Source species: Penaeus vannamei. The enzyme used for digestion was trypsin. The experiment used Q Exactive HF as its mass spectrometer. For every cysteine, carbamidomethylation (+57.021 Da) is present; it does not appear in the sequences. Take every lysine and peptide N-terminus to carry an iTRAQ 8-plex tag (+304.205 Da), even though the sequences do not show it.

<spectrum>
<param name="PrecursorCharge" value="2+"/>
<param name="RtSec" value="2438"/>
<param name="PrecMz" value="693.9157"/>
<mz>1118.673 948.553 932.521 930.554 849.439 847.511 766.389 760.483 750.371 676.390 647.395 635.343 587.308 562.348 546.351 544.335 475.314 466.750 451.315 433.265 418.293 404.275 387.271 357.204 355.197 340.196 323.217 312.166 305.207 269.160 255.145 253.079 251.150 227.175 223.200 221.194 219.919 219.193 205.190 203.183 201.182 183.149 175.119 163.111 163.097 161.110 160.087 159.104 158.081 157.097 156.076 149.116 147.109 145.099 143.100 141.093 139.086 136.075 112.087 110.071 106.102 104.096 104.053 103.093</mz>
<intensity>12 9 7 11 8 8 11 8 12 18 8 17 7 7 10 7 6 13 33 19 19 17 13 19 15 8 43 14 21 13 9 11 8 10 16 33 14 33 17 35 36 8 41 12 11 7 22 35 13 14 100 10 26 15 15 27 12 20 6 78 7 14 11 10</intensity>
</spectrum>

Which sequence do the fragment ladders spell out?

Precursor m/z 693.9157 at 2+ works out to 1385.817 Da neutral mass.

The y series goes from the C-terminus, and its starting value is water plus a proton (19.018):
y1 156.076: +137.058 = H
y2 269.160: +113.084 = L/I
y3 340.196: +71.036 = A
The last y ion falls 1046.63 short of MH+, which corresponds to a gap of unknown composition

b ions: N-terminus first, starting mass one proton (1.007):
b1 433.265: +432.258 = Q with the terminal +304.21
b2 546.351: +113.086 = L/I
b3 647.395: +101.044 = T
b4 760.483: +113.088 = L/I
b5 847.511: +87.028 = S
b6 948.553: +101.042 = T
b8 1118.673: +170.120 = a gap that may be A + V, or G + L/I (this step gives no order)
The gap from the last b ion to the whole peptide (MH+, less water) is 250.14, which corresponds to a gap that may be H + L/I (this step gives no order)

From b 948.553, y 340.196 and the neutral mass: 99.08 = V

Calculated mass 1385.819 Da; matched peptide QLTLSTVAIH. The steps do not tell L from I, so the letters chosen there are not shown by the ladders.

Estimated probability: 99%
Identified fragments:
- imm H, 110.071
- y1, 156.076
- y2-18, 251.150
- y2, 269.160
- y3, 340.196
- b1, 433.265
- b2, 546.351
- b3, 647.395
- b4, 760.483
- b5, 847.511
- b6-18, 930.554
- b6, 948.553
- b8, 1118.673